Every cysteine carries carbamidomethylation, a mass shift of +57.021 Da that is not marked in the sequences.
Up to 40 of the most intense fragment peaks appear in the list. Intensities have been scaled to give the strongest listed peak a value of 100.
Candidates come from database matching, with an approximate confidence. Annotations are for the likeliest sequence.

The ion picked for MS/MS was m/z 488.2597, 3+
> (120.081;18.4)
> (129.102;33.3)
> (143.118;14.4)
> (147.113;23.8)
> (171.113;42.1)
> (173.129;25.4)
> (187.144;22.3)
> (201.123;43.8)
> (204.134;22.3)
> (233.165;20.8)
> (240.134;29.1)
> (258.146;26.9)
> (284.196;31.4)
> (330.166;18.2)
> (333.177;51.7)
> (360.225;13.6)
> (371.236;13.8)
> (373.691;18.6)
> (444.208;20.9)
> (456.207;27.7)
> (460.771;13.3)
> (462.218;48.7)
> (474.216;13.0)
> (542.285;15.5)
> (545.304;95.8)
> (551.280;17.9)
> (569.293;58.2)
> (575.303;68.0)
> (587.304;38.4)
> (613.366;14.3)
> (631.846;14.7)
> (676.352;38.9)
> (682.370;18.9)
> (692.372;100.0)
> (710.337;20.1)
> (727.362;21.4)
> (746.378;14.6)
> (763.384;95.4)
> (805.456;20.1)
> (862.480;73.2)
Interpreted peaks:
m/z 763.38: y7
m/z 575.30: y5
m/z 569.29: b5-H2O
m/z 333.18: y3
m/z 462.22: y4
m/z 201.12: internal LS
m/z 676.35: y6
m/z 587.30: b5
m/z 129.10: y1-H2O
m/z 240.13: b2-H2O
m/z 456.21: b4-H2O
m/z 258.15: b2
m/z 173.13: internal LS-CO
m/z 147.11: y1
m/z 444.21: y4-H2O
m/z 330.17: y6-NH3²⁺
m/z 474.22: b4
Call: EKTDLLSTLEGEK - confident, 99%
Modified residues: none | Molecular formula: C62H107N15O25 | Error: +0.7 ppm | Share of listed intensity explained: 50% | Cleavages seen: 9 of 12 | Source protein: Myosin heavy chain, muscle (PSYICH_LOCUS1747, A0A9P0CBR1) | Precursor neutral mass: 1461.757 Da | Order taken from the database: E1-K2, T3-D4, G11-E12

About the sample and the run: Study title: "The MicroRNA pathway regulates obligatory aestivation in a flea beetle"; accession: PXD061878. The specimen is from Psylliodes chrysocephalus. Experimental condition: material: whole body, adult females (pool of 4). enzyme=trypsin. The peptide ions were fragmented by HCD; the mass spectrometer was Q Exactive.